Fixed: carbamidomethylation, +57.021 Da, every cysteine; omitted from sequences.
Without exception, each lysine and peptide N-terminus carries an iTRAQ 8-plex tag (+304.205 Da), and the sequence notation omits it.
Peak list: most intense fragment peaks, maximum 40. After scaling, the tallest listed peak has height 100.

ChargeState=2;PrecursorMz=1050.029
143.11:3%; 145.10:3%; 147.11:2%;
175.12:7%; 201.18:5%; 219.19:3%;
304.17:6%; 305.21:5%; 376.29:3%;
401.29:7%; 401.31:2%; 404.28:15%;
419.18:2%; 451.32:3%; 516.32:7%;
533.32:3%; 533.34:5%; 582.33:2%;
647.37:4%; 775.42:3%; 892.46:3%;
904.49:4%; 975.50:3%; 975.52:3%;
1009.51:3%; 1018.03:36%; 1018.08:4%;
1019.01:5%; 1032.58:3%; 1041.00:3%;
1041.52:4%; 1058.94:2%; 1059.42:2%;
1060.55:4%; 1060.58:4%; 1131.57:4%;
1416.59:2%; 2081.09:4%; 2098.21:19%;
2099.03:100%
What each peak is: 175.12 is y1; 305.21 is whole tag; 376.29 is a1; 401.29 is y3; 404.28 is b1; 516.32 is y4; 533.32 is b2; 647.37 is b3; 775.42 is b4; 892.46 is y7; 904.49 is b5; 975.50 is y8-CH4SO; 1018.03 is precursor-CH4SO(2+); 1041.52 is precursor-NH3(2+); 1060.55 is b7
Best candidate: VENQEGVM[+15.9949]NFDDILR
Estimated confidence: 99%
Mods: oxidation on M8 | Formula: C82[13C]7H143N24[15N]O31S | Calculated mass: 2098.0308 Da | Bond coverage: 10 of 14

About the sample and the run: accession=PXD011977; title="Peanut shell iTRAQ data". Species sampled: Arachis hypogaea. Recorded for this sample: run type: fraction series; material: shell; extract: high-pH reversed-phase peptide fraction; itraq channels: mixed treatment conditions. Enzyme: trypsin. These spectra were measured on TripleTOF 5600.